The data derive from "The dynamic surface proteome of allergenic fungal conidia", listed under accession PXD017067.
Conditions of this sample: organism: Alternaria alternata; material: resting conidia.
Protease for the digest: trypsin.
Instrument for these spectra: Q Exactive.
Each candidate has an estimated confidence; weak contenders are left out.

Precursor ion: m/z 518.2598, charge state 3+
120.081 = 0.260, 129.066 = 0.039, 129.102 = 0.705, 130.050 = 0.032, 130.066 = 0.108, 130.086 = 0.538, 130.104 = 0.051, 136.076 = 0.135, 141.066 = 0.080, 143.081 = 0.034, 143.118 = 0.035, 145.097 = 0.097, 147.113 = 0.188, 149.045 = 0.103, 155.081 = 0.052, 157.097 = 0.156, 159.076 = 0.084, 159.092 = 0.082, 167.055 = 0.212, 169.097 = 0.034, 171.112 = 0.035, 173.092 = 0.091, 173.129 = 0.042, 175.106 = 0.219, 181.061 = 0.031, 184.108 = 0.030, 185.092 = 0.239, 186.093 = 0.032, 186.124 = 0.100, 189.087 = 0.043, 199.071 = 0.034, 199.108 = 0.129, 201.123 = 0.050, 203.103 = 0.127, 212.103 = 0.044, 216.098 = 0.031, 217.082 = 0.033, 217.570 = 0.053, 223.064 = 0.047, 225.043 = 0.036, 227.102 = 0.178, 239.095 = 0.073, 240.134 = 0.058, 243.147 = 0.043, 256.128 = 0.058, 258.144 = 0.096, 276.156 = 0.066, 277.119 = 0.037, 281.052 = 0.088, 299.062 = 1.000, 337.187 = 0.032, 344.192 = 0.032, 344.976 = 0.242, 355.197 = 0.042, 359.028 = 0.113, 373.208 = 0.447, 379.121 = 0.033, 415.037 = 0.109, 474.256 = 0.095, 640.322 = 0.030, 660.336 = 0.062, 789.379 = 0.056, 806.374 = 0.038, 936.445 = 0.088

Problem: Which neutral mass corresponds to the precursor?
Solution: First m/z − 1.00728, then × 3: 1551.758 Da.

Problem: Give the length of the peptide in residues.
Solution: 14 residues long.

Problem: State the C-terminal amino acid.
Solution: K (lysine).

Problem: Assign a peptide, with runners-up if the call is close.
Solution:
  TTATGGKFEWTPEK | 99%

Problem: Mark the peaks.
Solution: 120.08 immonium F, 129.10 y1-H2O, 130.09 y1-NH3, 147.11 y1, 159.09 immonium W, 175.11 a2, 185.09 b2-H2O, 203.10 b2, 216.10 int(TGG), 243.15 int(GGK), 256.13 b3-H2O, 258.14 y2-H2O, 276.16 y2, 344.19 int(TGGK), 355.20 y3-H2O, 373.21 y3, 474.26 y4, 640.32 y11++, 660.34 y5, 789.38 y6, 936.45 y7

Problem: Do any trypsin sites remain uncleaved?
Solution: n = 1; after K7.

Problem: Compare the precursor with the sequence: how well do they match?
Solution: With a calculated m/z of 518.2596, the error comes to +0.4 ppm.

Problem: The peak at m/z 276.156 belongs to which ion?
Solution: m/z: 276.156 | Ion: y2 | Description: the last 2 residues (EK), charge 1+

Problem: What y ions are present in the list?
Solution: y1, y2, y3, y4, y5, y6, y7 and y11.